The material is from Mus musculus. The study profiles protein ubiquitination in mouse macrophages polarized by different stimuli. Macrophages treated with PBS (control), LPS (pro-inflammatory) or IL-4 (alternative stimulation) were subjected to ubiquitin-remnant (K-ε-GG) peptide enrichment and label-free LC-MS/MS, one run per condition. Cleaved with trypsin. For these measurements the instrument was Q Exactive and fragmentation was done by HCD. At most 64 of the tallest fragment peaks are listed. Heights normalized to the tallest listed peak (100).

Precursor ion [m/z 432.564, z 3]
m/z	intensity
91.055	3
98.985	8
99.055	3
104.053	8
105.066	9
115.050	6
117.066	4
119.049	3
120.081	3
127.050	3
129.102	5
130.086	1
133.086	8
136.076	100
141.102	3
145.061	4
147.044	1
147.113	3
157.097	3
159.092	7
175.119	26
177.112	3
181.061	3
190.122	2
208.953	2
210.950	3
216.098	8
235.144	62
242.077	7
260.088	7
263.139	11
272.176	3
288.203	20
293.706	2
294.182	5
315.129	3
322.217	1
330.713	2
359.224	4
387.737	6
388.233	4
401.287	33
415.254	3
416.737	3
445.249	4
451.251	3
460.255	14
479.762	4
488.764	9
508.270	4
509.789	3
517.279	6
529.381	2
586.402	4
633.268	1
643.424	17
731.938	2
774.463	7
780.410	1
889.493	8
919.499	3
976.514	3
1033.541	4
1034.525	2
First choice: YVGSDMK(gg)LLR (prob. 99%)
Modified residues: a diglycine remnant of ubiquitin on K7
Molecular formula: C56H94N16O17S
Share of listed intensity explained: 71%
Bond coverage: 8 of 9
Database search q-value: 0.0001
From protein: Prolow-density lipoprotein receptor-related protein 1 (Lrp1, Q91ZX7)
Protein's organism: Mus musculus
Observed mass: 1294.670 Da
Order not fixed by the main ion series: Y1-V2
Matched peaks: 104.05 = Imm-M | 117.07 = internal GS-CO | 127.05 = internal GS-H2O | 129.10 = internal VG-CO | 136.08 = Imm-Y | 145.06 = internal GS | 157.10 = internal VG | 175.12 = y1 | 235.14 = a2 | 242.08 = internal GSD-H2O | 260.09 = internal GSD | 263.14 = b2 | 288.20 = y2 | 322.22 = y4++ | 387.74 = y5++ | 401.29 = y3 | 445.25 = y6++ | 479.76 = y7-H2O++ | 488.76 = y7++ | 508.27 = y8-H2O++ | 517.28 = y8++ | 643.42 = y4 | 774.46 = y5 | 889.49 = y6 | 976.51 = y7 | 1033.54 = y8